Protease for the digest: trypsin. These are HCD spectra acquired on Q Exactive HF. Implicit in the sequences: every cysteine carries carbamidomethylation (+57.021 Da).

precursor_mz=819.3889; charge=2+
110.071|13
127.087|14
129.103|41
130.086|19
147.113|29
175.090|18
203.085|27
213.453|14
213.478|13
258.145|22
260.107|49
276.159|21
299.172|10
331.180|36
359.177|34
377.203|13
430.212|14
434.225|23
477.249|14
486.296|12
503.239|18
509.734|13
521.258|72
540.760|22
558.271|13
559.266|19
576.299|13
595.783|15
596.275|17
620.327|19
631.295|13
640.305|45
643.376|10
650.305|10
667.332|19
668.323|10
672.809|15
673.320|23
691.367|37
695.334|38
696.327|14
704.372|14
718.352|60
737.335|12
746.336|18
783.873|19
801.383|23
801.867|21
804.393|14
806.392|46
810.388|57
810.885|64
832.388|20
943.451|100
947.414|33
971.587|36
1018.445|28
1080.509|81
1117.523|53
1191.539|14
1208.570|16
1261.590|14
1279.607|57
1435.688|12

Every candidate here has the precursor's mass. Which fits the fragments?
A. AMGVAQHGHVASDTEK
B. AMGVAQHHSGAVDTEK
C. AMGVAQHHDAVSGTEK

Choice C (AMGVAQHHDAVSGTEK). The number of matched b and y ions is 22 for A, 23 for B and 32 for C.

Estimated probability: 0.99
Fragment annotation: {"147.113": "y1", "276.159": "y2", "377.203": "y3", "434.225": "y4", "521.258": "y5", "620.327": "y6", "691.367": "y7", "806.392": "y8", "943.451": "y9", "1080.509": "y10", "540.760": "y10 2+", "1208.570": "y11", "1279.607": "y12", "640.305": "y12 2+", "1435.688": "y14", "718.352": "y14 2+", "783.873": "y15 2+", "203.085": "b2", "260.107": "b3", "359.177": "b4", "430.212": "b5", "558.271": "b6", "695.334": "b7", "832.388": "b8", "947.414": "b9", "1018.445": "b10", "509.734": "b10 2+", "1117.523": "b11", "559.266": "b11 2+", "1261.590": "b13", "631.295": "b13 2+", "746.336": "b15 2+", "129.103": "y1-H2O", "130.086": "y1-NH3", "258.145": "y2-H2O", "1191.539": "y11-NH3", "595.783": "y11-H2O 2+", "596.275": "y11-NH3 2+", "672.809": "b14-H2O 2+", "737.335": "b15-H2O 2+", "175.090": "a2", "331.180": "a4", "667.332": "a7", "804.393": "a8", "810.388": "precursor-H2O 2+", "810.885": "precursor-NH3 2+", "299.172": "int(VAQ)", "110.071": "Imm-H"}